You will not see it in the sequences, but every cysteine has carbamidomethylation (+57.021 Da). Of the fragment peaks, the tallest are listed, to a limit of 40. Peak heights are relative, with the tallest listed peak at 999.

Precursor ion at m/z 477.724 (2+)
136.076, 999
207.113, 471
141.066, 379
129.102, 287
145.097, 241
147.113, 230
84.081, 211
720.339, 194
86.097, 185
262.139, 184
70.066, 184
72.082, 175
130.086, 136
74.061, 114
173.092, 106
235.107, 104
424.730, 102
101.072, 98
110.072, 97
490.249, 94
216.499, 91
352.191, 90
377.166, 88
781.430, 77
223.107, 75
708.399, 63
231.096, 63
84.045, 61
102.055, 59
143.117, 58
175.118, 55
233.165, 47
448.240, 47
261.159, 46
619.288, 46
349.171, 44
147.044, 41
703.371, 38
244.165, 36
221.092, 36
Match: AYTEIDDK (prob. 99%)
PTMs: none
Formula: C41H63N9O17
Monoisotopic mass: 953.4342 Da
Bond coverage: 6 of 7
Precursor neutral mass: 953.433 Da
Order taken from the database: A1-Y2
Peak labels: {"136.076": "imm. Y", "207.113": "a2", "129.102": "y1-H2O", "147.113": "y1", "84.081": "imm. K-NH3", "720.339": "y6", "86.097": "imm. L/I", "262.139": "y2", "130.086": "y1-NH3", "74.061": "imm. T", "235.107": "b2", "490.249": "y4", "377.166": "y3", "231.096": "internal TE", "84.045": "imm. E-H2O", "102.055": "imm. E", "619.288": "y5"}

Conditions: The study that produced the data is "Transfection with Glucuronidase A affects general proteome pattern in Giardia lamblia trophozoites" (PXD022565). Sampled organism(s): Giardia duodenalis assemblage B. Experimental condition: strain: WBC6; material: trophozoites; genotype: wild type (untransfected); medium: modified TYI-S-33. Protease: trypsin. The fragmentation method was HCD, and the measurements were made on Q Exactive HF.